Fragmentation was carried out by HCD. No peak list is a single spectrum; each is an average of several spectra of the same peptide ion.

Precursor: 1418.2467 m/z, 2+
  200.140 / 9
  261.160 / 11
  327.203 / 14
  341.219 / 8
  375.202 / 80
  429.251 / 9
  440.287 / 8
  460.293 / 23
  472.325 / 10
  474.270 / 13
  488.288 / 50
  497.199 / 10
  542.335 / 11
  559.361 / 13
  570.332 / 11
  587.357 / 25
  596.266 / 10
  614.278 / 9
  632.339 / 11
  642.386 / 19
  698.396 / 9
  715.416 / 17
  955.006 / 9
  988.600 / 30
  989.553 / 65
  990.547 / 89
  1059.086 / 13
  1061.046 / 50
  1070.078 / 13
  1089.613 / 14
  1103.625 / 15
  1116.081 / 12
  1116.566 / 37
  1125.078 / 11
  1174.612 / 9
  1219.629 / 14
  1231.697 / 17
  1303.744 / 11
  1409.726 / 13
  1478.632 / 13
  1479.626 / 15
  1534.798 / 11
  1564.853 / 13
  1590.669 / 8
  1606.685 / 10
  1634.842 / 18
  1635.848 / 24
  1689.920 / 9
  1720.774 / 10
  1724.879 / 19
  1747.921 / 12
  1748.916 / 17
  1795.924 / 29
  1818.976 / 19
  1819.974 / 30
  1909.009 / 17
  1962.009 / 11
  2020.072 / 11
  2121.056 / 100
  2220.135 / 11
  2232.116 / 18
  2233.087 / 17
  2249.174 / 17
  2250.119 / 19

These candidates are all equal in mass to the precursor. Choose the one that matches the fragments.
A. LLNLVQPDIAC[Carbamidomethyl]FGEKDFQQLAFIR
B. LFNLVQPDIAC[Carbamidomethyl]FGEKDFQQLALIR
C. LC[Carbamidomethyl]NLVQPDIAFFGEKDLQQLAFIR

B = LFNLVQPDIAC[Carbamidomethyl]FGEKDFQQLALIR. Matches among the b and y ions: 1 for A, 16 for B and 4 for C.

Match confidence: near certain
Assigned peaks:
y4: 472.325
y8: 988.600
y9: 1103.625
y13: 1564.853
y14: 1724.879
y15: 1795.924
y16: 1909.009
y16^2+: 955.006
y18^2+: 1061.046
y19^2+: 1125.078
y20^2+: 1174.612
b2: 261.160
b3: 375.202
b4: 488.288
b5: 587.357
b6: 715.416
y19-NH3: 2232.116
y19-H2O^2+: 1116.081
y19-NH3^2+: 1116.566
b5-NH3: 570.332
b6-NH3: 698.396
b19-H2O: 2233.087
a4: 460.293
a5: 559.361
prec-NH3^2+: 1409.726
internal-NLV: 327.203
internal-LVQ: 341.219
internal-FNLV: 474.270